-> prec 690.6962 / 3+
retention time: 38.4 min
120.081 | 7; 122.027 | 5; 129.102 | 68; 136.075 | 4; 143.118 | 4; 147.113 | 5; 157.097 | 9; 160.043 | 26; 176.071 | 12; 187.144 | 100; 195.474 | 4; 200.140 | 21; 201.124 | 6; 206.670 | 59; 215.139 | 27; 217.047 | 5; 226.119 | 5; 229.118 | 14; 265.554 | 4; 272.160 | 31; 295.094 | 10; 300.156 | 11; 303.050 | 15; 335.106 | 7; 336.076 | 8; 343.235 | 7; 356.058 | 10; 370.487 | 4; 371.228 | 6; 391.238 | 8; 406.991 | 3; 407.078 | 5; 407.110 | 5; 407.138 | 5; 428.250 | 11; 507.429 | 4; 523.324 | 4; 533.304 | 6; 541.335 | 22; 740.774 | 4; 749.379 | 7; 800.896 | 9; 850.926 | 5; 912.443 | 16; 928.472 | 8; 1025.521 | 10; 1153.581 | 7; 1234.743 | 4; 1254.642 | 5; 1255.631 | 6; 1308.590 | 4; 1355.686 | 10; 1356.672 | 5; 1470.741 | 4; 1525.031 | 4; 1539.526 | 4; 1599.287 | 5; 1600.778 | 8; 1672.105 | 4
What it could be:
#1 TLGVVGSTTTQLYTDRTEK [0.99]
Modifications: none | Intensity explained: 48% | Cleavages seen: 12 of 18 | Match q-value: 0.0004 | Protein match: Transforming growth factor-beta-induced protein ig-h3 (TGFBI, Q15582) | Location: 109-127 | Precursor neutral mass: 2069.067 Da | Termini: one end was not made by the enzyme | Order not shown by the fragments: T1-L2, G6-T8, T14-D15, R16-E18
Identified fragments: y1 (147.113), y4 (533.304), y6 (749.379), y7 (912.443), y8 (1025.521), y9 (1153.581), y10 (1254.642), y11 (1355.686), y14 (1600.778), y14++ (800.896), y17++ (928.472), b2 (215.139), b3 (272.160), b4 (371.228), y1-H2O (129.102), a2 (187.144), a4 (343.235), immonium Y (136.075)

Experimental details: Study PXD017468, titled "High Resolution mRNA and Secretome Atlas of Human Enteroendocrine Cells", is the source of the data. Source organism: Homo sapiens. The sample: material: organoid conditioned medium; treatment: forskolin; dose: 10 µM; time: 24 h secretion after 5 days differentiation; extract: 10 kDa filtrate, endogenous peptides. Proteolysis was carried out with trypsin. Setup: Q Exactive HF, HCD.